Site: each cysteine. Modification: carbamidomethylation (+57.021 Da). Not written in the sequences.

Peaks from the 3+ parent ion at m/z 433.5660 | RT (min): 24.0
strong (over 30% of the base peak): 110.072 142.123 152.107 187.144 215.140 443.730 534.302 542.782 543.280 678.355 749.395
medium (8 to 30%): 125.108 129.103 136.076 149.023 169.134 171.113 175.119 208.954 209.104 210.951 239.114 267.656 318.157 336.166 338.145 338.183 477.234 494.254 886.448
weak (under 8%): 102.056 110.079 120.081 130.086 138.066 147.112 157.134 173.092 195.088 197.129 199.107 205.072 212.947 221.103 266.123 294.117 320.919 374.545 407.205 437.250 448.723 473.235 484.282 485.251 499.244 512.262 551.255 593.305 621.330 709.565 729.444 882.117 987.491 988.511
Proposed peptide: LTPTHAGSPVYR, probability 0.99
PTMs: none
Formula: C58H91N17O17
Precursor error: -1.3 ppm
Intensity explained: 69%
Cleavages seen: 11 of 11
Species: Mus musculus
Precursor neutral mass: 1297.676 Da
Stretches of unproven order: none
Fragment ions: 110.07 -> immonium H, 136.08 -> immonium Y, 171.11 -> TP-CO internal, 175.12 -> y(1), 187.14 -> a(2), 197.13 -> b(2)-H2O, 199.11 -> TP internal, 209.10 -> HA internal, 215.14 -> b(2), 221.10 -> TH-H2O internal, 239.11 -> TH internal, 266.12 -> HAG internal, 267.66 -> y(4) 2+, 318.16 -> PTH-H2O internal, 336.17 -> PTH internal, 338.18 -> y(2), 407.21 -> PTHA internal, 437.25 -> y(3), 443.73 -> y(8) 2+, 485.25 -> y(9)-H2O 2+, 494.25 -> y(9) 2+, 534.30 -> y(4), 542.78 -> y(10) 2+, 543.28 -> y(10) 2+ 13C, 551.26 -> PTHAGS internal, 593.31 -> y(11) 2+, 621.33 -> b(6), 678.36 -> b(7), 749.40 -> y(7), 886.45 -> y(8), 987.49 -> y(9)

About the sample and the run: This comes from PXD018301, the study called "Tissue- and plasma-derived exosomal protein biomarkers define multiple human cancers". Species listed for the study: Homo sapiens and Mus musculus. Experimental condition: strain: AsPC-1 (pancreatic cancer cell line); material: exosomes from cell culture supernatant; extract: sequential ultracentrifugation, tryptic digest. Digestion was done with trypsin. Fragmentation method: HCD.